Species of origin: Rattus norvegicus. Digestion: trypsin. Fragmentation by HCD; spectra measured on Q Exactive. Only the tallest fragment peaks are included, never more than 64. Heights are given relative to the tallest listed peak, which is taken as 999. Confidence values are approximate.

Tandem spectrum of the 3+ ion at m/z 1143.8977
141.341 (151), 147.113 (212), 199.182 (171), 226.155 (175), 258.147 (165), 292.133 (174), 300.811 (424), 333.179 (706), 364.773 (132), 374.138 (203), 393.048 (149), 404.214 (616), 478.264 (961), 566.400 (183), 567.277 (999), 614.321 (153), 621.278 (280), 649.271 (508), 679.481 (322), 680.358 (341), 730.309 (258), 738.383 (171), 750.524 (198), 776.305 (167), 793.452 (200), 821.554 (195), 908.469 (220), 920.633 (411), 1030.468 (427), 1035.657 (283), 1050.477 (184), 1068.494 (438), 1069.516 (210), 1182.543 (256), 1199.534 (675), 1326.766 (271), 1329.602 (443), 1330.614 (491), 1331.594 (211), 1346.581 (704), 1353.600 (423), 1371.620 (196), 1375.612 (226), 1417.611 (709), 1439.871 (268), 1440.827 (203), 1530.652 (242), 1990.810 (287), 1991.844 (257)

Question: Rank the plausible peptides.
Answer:
  IKKPVIAAVN[Deamidated]GYALGGGC[Carbamidomethyl]ELAM[Oxidation]MC[Carbamidomethyl]DIIYAGEK (0.85)
  IKKPVIAAVN[Deamidated]GYALGGGC[Carbamidomethyl]ELAMM[Oxidation]C[Carbamidomethyl]DIIYAGEK (0.10)

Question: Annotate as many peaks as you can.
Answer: 147.113 -> y1 | 226.155 -> internal KP | 258.147 -> y2-H2O | 333.179 -> y3 | 404.214 -> y4 | 566.400 -> b5 | 567.277 -> y5 | 679.481 -> b6 | 680.358 -> y6 | 750.524 -> b7 | 793.452 -> y7 | 821.554 -> b8 | 908.469 -> y8 | 920.633 -> b9 | 1035.657 -> b10 | 1050.477 -> y9-H2O | 1068.494 -> y9 | 1199.534 -> y10 | 1326.766 -> b13 | 1331.594 -> y25-H2O++ | 1346.581 -> y11 | 1417.611 -> y12 | 1439.871 -> b14 | 1990.810 -> y18

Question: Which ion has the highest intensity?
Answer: The identity of the m/z 567.277 peak is y5: the last 5 residues (YAGEK), charge 1+.

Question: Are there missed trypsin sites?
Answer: 1, namely after K2.

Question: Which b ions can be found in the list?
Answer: b5, b6, b7, b8, b9, b10, b13 and b14.